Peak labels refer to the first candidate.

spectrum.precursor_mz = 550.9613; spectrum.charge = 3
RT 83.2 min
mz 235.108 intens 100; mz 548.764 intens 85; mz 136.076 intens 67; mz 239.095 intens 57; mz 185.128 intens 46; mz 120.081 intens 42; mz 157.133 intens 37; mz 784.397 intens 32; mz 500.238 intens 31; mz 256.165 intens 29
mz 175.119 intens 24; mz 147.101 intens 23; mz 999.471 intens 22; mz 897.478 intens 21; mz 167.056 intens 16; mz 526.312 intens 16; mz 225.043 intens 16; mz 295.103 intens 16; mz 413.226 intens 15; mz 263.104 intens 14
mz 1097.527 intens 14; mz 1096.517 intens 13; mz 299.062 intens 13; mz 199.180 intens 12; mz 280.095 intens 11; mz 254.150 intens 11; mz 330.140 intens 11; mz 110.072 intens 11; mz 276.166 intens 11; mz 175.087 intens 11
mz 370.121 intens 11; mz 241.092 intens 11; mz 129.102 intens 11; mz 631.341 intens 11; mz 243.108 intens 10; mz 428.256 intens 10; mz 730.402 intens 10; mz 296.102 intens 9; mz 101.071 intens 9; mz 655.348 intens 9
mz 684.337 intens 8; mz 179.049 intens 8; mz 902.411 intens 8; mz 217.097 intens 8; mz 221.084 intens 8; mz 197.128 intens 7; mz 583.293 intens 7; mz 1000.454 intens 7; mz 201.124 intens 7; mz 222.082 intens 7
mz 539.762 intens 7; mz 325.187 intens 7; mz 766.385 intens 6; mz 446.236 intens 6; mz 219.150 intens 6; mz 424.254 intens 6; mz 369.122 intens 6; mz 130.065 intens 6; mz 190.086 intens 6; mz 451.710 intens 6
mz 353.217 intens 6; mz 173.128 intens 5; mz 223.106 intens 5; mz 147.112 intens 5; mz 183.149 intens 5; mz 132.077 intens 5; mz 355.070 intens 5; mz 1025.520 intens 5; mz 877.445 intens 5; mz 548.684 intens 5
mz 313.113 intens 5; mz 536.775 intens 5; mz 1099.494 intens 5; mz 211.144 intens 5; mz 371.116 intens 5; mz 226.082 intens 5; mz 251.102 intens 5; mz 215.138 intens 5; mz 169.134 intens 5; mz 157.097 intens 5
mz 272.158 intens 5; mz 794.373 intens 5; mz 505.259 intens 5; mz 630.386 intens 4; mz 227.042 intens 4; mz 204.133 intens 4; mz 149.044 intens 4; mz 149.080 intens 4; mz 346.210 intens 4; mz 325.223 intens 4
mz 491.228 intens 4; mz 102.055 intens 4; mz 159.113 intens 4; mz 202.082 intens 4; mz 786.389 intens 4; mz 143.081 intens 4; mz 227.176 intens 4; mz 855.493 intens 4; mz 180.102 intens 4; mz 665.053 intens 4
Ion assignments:
- imm E, 102.055
- imm H, 110.072
- a2, 157.133
- y1, 175.119
- b2, 185.128
- ALS-H2O internal, 254.150
- b3, 256.165
- ALS internal, 272.158
- y4, 446.236
- y8^2, 451.710
- y9-H2O^2, 491.228
- y9^2, 500.238
- y10-H2O^2, 539.762
- y10^2, 548.764
- y5, 583.293
- y6, 684.337
- y8, 902.411
- y9, 999.471
- y10, 1096.517
- y10 M+1, 1097.527
Sequence: LAALSVPPSMTHAAER [99%]
Mods: none
Chemical formula: C71H119N21O22S
Calculated mass: 1649.8559 Da
Mass error: +3.7 ppm
Explained intensity: 30%
Cleavages seen: 9 of 15
Organism: Chlamydomonas reinhardtii
Order taken from the database: L1-A2, L4-V6, S9-M10, A13-E15

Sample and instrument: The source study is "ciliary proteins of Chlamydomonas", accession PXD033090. The biological source of the sample is Chlamydomonas reinhardtii. Conditions of this sample: strain: 21gr (CC-1690, mt+); genotype: wild type; material: cilia. The proteins were cleaved with trypsin. The instrument in this experiment was Q Exactive HF; ions were fragmented by HCD.